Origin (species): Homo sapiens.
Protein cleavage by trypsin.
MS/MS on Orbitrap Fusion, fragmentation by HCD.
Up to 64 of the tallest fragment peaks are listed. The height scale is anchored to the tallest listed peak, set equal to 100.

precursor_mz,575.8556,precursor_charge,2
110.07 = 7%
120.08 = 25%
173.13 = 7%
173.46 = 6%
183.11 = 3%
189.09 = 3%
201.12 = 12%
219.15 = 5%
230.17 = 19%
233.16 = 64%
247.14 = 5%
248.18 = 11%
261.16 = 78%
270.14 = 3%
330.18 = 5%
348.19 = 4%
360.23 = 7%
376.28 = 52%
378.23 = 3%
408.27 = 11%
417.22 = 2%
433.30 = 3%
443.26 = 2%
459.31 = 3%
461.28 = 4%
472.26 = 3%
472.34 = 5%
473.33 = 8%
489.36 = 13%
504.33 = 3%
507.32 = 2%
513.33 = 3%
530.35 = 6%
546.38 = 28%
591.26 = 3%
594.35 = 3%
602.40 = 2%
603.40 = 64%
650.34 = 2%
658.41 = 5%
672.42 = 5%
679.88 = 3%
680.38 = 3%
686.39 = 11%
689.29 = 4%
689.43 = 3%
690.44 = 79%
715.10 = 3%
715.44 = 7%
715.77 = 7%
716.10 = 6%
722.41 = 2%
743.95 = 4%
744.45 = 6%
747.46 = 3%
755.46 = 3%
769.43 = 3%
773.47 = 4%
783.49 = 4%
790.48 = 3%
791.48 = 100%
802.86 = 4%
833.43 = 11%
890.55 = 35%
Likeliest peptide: LFVTSGGLK[TMT6plex]
ID confidence: 0.99
Precursor mass error: +0.5 ppm
Backbone bonds with an ion: 7 of 8
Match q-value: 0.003
Measured neutral mass: 1149.697 Da
Assignments: y6 (791.48); y5 (690.44); b2 (261.16); y4 (603.40); a2 (233.16); y1 (376.28); y7 (890.55); y3 (546.38); imm F (120.08); whole tag (230.17); y2 (489.36); internal VT (201.12); internal VT-28 (173.13); b3 (360.23); y2-17 (472.34); internal FV-28 (219.15); internal FV (247.14); y5-18 (672.42); internal FVT-18 (330.18); b4 (461.28); y6-18 (773.47); internal FVT (348.19); internal TS (189.09); internal VT-18 (183.11); b4-18 (443.26)